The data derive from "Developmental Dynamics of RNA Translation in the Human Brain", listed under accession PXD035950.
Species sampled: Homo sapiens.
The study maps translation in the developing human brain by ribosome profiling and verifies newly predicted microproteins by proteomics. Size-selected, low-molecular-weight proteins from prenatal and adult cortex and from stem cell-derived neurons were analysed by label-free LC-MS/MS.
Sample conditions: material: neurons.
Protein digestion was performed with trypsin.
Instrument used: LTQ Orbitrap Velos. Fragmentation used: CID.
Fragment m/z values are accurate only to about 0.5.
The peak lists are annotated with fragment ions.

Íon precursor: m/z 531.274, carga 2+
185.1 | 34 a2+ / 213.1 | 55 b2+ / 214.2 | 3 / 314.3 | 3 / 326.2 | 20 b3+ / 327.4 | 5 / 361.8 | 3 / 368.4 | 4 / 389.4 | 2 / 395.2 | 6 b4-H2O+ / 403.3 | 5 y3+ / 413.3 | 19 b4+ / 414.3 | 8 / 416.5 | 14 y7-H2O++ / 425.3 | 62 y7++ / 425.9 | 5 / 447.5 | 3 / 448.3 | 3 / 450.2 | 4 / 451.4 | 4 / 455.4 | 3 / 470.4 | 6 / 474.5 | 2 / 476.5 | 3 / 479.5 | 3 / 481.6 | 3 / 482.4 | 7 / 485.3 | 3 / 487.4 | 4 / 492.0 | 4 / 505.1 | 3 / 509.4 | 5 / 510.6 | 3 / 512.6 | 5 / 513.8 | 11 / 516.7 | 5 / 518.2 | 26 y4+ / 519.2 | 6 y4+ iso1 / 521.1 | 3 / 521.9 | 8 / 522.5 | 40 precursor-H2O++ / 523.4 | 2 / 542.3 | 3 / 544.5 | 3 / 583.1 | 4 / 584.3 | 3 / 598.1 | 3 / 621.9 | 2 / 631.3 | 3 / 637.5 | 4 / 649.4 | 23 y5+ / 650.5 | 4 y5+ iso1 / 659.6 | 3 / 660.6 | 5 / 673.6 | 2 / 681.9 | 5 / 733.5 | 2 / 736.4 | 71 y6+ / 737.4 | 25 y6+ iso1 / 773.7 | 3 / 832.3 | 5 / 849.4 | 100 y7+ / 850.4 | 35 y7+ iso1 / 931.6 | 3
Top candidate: IVLSMDNNR (prob. 99%)
Elemental formula: C43H76N14O15S | Monoisotopic mass: 1060.5335 Da | Explained intensity: 75% | Backbone bonds with an ion: 5 of 8 | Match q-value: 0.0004 | Protein match: Keratin, type II cytoskeletal 72 (KRT72, Q14CN4) | Residues: 280-288 | Precursor neutral mass: 1060.533 Da | Residues whose order the peaks leave open: I1-V2, N7-R9